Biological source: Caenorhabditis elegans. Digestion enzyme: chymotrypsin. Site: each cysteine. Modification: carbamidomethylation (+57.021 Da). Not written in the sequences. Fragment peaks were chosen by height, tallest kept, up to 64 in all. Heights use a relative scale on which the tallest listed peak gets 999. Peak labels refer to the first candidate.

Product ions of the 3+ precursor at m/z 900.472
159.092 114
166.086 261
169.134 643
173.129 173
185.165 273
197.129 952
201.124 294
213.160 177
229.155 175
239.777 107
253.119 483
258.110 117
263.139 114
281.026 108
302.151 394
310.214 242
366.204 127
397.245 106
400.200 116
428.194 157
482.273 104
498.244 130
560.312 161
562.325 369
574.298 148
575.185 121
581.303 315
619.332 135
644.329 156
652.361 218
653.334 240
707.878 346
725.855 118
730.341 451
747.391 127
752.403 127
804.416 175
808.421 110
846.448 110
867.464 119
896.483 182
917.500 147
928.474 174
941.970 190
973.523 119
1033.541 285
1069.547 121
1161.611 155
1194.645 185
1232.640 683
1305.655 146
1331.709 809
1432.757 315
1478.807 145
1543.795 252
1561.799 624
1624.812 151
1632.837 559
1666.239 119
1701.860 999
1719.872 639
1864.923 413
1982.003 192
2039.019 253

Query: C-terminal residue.
F, phenylalanine.

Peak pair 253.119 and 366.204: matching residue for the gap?
Gap: 113.085 | Match: leucine or isoleucine (L/I) | Residue mass: 113.084

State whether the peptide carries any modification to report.
Nope.

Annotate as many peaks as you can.
166.09 = y1+, 169.13 = VP-CO internal, 173.13 = IS-CO internal, 185.17 = a2+, 197.13 = VP internal, 201.12 = IS internal, 213.16 = b2+, 253.12 = y2+, 263.14 = YV internal, 310.21 = PVI internal, 366.20 = y3+, 397.25 = PVIS internal, 482.27 = DPRI internal, 562.33 = y5+, 581.30 = b10++, 619.33 = PRIDH internal, 707.88 = b13-H2O++, 747.39 = PRIDHQ internal, 896.48 = b8+, 941.97 = b17++, 1033.54 = b9+, 1069.55 = b20++, 1161.61 = b10+, 1232.64 = b11+, 1331.71 = b12+, 1432.76 = b13+, 1543.80 = b14-H2O+, 1561.80 = b14+, 1632.84 = b15+, 1701.86 = b16-H2O+, 1719.87 = b16+, 1864.92 = b17-H2O+, 1982.00 = b18+, 2039.02 = b19+

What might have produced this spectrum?
  VISDPRIDHQAVTEASYVGVPVISF, probability 99%

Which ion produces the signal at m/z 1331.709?
m/z 1331.709 is due to b12+, that is, the first 12 residues (VISDPRIDHQAV), charge 1+.